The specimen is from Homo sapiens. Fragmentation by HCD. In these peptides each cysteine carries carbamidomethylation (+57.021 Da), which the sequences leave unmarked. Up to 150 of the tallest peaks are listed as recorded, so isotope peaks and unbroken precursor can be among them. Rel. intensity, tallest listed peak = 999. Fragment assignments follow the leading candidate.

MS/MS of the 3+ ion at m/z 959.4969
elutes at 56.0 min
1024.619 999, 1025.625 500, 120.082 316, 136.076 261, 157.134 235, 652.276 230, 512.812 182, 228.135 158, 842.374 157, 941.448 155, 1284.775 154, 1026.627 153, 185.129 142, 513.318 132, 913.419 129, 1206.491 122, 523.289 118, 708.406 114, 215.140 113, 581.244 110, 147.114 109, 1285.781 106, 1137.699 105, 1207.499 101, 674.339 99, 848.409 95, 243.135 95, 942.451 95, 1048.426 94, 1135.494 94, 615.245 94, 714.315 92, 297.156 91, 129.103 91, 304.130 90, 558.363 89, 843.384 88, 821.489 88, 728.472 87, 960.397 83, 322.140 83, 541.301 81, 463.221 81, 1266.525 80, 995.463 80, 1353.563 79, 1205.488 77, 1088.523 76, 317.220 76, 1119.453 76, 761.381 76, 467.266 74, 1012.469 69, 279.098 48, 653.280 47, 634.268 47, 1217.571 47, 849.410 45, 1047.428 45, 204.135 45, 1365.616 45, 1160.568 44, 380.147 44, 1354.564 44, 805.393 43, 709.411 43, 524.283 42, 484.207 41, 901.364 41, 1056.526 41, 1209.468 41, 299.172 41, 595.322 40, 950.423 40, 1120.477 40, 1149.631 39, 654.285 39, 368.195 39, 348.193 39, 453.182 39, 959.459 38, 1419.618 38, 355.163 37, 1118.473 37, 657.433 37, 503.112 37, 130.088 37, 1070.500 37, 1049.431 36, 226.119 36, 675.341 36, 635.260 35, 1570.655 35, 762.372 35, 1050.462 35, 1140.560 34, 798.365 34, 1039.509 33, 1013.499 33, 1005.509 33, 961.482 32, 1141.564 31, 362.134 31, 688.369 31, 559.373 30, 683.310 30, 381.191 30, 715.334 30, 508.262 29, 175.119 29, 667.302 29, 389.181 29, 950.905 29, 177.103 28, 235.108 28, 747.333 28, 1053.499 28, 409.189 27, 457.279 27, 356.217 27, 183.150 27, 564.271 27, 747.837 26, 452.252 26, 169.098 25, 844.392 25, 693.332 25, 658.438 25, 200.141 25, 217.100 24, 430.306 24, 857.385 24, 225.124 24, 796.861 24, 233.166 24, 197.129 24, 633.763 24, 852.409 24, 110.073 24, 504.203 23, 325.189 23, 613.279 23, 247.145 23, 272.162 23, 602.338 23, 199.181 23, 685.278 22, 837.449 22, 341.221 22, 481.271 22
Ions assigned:
y_1	147.114
y_2	204.135
y_3	317.220
y_4	430.306
y_6	558.363
y_7	657.433
y_8	728.472
y_11	1024.619
y_11^2	512.812
y_12	1137.699
y_13	1284.775
b_3	322.140
b_4	453.182
b_5	581.244
b_6	652.276
b_11	1266.525
y_1-H2O	129.103
y_1-NH3	130.088
b_3-H2O	304.130
b_6-H2O	634.268
b_6-NH3	635.260
internal-AVG	228.135
internal-QAP	297.156
internal-QAV	299.172
internal-VGAI	341.221
internal-PEQ	355.163
internal-PAQA	368.195
internal-VFIP	457.279
internal-PAQAV	467.266
internal-PEQE	484.207
internal-PAQAVG	524.283
internal-PEQEM	615.245
internal-PEQEMV	714.315
immonium F	120.082
y_11^2 isotope	513.318
b_6 isotope	653.280
b_6 2nd isotope	654.285
y_7 isotope	658.438
y_11 isotope	1025.625
y_11 2nd isotope	1026.627
y_13 isotope	1285.781
Best match: SSFMQAPEQEMVQVFIPAQAVGAIIGK
Assignment confidence: 99%
Monoisotopic mass: 2875.4612 Da
Error: +2.7 ppm
Intensity explained: 46%
Cleavages seen: 15 of 26
Protein match: Insulin-like growth factor 2 mRNA-binding protein 1 (IGF2BP1, Q9NZI8)
Position in protein: 397-423
Precursor neutral mass: 2875.469 Da
Order not shown by the fragments: S1-F3, P7-M11, V12-V14, P17-Q19, G22-A23